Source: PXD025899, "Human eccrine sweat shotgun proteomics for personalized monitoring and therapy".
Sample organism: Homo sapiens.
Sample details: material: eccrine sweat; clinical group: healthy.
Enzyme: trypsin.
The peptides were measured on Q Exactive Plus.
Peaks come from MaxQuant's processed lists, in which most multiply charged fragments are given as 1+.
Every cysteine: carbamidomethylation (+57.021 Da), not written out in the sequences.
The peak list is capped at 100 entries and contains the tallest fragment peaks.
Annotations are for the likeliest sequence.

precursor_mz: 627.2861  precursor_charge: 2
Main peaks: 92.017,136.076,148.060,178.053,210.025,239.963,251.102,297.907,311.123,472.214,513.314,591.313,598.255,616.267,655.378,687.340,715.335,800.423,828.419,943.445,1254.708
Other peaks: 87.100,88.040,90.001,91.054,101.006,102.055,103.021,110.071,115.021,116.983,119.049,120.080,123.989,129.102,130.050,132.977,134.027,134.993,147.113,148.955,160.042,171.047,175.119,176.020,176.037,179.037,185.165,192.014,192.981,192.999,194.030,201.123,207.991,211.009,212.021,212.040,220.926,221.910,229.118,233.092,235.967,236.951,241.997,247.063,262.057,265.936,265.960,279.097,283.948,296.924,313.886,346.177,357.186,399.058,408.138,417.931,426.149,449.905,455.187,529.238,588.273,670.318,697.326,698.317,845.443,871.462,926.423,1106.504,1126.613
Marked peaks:
148.060 → y1
311.123 → y2
426.149 → y3
357.186 → b3
472.214 → b4
529.238 → b5
616.267 → b6
715.335 → b7
828.419 → b8
943.445 → b9
1106.504 → b10
130.050 → y1-H2O
408.138 → y3-H2O
455.187 → b4-NH3
598.255 → b6-H2O
697.326 → b7-H2O
926.423 → b9-NH3
588.273 → a6
687.340 → a7
800.423 → a8
88.040 → D immonium
102.055 → E immonium
136.076 → Y immonium
Putative peptide: RAEDGSVIDYE
Confidence: very high, 99%
Other contenders: nothing close
Modified residues: none
Precursor mass error: +0.4 ppm
Intensity explained: 45%
Specificity: one end was not made by the enzyme